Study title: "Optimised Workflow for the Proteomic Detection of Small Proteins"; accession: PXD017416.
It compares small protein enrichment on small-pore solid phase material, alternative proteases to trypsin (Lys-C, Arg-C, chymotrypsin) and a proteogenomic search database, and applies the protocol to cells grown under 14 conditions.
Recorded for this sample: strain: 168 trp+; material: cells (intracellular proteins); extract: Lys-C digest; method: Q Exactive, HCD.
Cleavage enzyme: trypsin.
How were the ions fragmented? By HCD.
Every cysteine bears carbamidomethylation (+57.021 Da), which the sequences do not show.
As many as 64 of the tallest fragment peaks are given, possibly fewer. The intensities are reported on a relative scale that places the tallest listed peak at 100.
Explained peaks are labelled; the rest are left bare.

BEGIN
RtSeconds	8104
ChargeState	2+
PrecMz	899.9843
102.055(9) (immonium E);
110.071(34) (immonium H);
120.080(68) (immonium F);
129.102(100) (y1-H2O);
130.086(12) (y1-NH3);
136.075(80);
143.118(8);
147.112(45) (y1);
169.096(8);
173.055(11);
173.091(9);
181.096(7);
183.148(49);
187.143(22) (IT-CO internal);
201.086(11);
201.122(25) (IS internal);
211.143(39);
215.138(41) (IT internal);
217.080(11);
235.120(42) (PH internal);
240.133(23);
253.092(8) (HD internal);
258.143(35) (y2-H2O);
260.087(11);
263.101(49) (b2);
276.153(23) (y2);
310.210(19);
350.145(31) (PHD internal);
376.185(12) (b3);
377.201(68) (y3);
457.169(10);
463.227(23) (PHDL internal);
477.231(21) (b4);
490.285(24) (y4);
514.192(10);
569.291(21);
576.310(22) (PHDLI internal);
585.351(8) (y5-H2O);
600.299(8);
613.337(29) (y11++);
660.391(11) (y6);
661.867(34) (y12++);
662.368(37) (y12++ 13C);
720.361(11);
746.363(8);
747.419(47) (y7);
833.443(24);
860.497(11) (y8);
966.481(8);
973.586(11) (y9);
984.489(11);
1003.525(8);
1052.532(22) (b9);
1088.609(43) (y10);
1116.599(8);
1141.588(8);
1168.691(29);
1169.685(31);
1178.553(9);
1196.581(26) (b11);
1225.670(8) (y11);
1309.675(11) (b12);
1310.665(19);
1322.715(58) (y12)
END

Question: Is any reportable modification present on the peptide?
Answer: No, there is none to report.

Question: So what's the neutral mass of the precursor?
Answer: (m/z − 1.00728) × 2 = 1797.954 Da.

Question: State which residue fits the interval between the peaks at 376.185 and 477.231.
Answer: The two peaks differ by 101.046; this matches threonine (T), residue mass 101.048.

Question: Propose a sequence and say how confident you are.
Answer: FDITPHDLISGIITEK
Assignment confidence: 0.99
Next best: none

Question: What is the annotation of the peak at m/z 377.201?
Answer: The ion y3 accounts for m/z 377.201: the last 3 residues (TEK), charge 1+.

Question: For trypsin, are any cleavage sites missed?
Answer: Missed sites: 0.